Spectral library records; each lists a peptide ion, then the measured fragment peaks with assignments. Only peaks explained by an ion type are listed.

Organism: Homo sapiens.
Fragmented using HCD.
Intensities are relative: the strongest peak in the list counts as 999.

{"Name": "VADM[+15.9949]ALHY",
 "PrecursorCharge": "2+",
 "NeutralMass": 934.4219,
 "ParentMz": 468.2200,
 "masses": [319.142,143.119,836.366,765.328,772.366,171.114,110.073,701.329,157.135,503.265,136.077,334.109,219.082,650.303,432.226,301.133,286.143,185.130,586.307,377.682],
 "heights": [999,702,586,538,398,378,336,328,268,193,154,148,147,137,126,99,95,85,50,47],
 "ion": ["y2+","a2+","y7+","y6+","y7-CH4SO+","b2+","immonium H","y6-CH4SO+","internal AL-CO","y4+","immonium Y","internal ADM[+15.9949]","internal M[+15.9949]A","y5+","y3+","y2-H2O+","b3+","internal AL","y5-CH4SO+","b7++"]}
Conf.: 99%

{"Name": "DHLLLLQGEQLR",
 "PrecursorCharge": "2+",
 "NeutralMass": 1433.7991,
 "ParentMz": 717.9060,
 "masses": [253.093,366.177,1069.635,956.550,843.466,1182.719,479.261,730.383,592.345,602.325,705.429,348.166,225.098,175.119,461.252,235.082,416.261,660.393,713.360,708.901,451.264,564.349,833.491,110.071,712.371,251.150],
 "heights": [999,947,752,749,674,476,455,362,301,295,119,107,97,71,69,67,63,60,52,49,45,45,44,42,37,36],
 "ion": ["b2+","b3+","y9+","y8+","y7+","y10+","b4+","y6+","b5+","y5+","b6+","b3-H2O+","a2+","y1+","b4-H2O+","b2-H2O+","y3+","y11++","y6-NH3+","p-H2O++","a4+","a5+","b7+","immonium H","y6-H2O+","internal HL"]}
Conf.: 99%